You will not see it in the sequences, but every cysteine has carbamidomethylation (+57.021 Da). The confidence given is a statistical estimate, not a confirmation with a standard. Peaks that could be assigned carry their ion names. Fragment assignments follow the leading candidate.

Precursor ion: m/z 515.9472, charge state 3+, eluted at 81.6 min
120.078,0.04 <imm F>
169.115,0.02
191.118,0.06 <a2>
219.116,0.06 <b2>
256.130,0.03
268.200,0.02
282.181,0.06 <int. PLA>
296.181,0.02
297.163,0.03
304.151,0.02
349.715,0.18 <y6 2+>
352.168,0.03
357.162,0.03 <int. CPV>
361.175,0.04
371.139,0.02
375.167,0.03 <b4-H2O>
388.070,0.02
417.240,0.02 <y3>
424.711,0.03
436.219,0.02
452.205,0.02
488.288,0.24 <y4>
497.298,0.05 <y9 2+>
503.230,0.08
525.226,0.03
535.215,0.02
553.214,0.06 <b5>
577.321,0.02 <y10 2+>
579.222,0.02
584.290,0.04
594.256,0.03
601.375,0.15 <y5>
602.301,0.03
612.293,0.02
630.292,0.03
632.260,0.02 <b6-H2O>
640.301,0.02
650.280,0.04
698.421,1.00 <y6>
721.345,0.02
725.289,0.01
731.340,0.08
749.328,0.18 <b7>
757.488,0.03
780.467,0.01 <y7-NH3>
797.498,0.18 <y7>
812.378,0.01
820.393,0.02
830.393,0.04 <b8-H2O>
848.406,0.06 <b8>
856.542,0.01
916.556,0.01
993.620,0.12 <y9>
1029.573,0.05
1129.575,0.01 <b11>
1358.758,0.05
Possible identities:
- AFSSCPVVPLAIER: 99%
Chemical formula: C69H112N18O20S
Calculated mass: 1544.8021 Da
Precursor error: +11.4 ppm
Matched intensity: 72%
Measured neutral mass: 1544.820 Da
Order not fixed by the main ion series: A1-F2, P6-V7, I12-R14

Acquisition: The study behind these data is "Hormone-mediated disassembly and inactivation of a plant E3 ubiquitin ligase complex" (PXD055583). The sample was taken from Arabidopsis thaliana. The protein sample was treated with trypsin for digestion. The mass spectrometer was TripleTOF 5600.